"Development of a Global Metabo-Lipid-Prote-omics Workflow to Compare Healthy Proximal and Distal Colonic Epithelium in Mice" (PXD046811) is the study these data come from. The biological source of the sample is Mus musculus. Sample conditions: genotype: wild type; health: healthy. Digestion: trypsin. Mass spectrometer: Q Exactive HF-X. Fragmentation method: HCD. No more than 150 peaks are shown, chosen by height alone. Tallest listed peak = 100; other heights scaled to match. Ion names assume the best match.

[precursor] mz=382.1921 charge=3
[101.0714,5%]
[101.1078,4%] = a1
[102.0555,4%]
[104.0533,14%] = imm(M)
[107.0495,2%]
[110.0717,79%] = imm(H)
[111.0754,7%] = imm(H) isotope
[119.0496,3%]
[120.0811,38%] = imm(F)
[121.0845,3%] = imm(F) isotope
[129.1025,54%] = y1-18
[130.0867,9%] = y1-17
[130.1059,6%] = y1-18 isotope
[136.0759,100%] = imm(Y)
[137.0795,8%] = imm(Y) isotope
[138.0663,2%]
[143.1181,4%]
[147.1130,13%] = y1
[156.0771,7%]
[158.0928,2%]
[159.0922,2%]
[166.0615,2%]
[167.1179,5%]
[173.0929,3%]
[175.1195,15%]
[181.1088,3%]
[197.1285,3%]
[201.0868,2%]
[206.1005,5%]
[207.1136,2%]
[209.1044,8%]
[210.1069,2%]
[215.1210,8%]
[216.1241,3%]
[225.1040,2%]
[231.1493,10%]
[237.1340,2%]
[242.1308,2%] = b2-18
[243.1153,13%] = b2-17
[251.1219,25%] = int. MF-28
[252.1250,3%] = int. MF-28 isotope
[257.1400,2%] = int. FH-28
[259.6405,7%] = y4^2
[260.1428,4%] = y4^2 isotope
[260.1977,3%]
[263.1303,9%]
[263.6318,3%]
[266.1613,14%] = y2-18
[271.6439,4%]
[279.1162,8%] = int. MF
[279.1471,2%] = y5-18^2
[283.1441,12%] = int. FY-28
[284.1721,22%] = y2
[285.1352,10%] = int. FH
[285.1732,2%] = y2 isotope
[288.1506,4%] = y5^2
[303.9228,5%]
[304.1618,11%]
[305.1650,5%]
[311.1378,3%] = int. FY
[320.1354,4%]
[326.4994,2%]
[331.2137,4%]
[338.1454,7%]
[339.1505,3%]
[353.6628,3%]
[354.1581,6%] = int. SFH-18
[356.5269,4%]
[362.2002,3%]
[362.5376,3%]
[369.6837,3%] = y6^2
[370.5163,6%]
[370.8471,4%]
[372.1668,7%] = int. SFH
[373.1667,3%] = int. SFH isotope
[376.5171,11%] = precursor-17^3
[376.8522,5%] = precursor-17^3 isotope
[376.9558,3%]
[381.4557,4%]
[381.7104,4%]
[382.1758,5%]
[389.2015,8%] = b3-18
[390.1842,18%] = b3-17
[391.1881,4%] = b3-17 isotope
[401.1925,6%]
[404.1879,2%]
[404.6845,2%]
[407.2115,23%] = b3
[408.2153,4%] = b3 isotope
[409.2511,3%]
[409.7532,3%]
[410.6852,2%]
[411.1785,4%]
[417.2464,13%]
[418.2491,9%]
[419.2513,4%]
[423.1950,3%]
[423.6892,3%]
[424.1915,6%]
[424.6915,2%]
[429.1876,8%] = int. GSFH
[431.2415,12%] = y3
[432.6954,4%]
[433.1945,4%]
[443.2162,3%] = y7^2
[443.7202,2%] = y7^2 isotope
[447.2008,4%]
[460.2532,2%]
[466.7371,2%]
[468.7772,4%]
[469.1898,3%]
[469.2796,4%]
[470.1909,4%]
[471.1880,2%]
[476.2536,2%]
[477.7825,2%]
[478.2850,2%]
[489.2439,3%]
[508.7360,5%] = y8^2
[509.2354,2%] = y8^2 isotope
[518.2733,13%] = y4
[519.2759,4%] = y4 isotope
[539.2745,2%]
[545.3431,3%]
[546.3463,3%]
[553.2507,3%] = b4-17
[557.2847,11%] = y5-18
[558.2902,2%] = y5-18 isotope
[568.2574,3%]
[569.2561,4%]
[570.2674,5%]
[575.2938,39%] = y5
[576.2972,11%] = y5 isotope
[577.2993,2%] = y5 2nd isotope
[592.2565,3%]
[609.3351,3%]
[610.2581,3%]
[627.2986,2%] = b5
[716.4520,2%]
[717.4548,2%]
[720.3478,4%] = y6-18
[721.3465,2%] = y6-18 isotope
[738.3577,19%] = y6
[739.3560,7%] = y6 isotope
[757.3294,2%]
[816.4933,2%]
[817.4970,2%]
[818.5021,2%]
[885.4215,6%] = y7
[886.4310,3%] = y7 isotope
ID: KMFYGSFHK
Estimated confidence: 99%
Modifications: none
Chemical formula: C55H77N13O12S
Explained intensity: 67%
Cleavages seen: 8 of 8
From protein: Collagen alpha-1(XIV) chain (Col14a1, Q80X19)
Location: 1352-1360
Residues the ladder does not order: none
Likely co-fragmented peptide: HAEMVHTGLKLER [z=4] - 175.1195 y1, 209.1044 b2, 304.1618 y2, 338.1454 b3, 417.2464 y3, 469.1898 b4, 545.3431 y4, 568.2574 b5, 816.4933 y7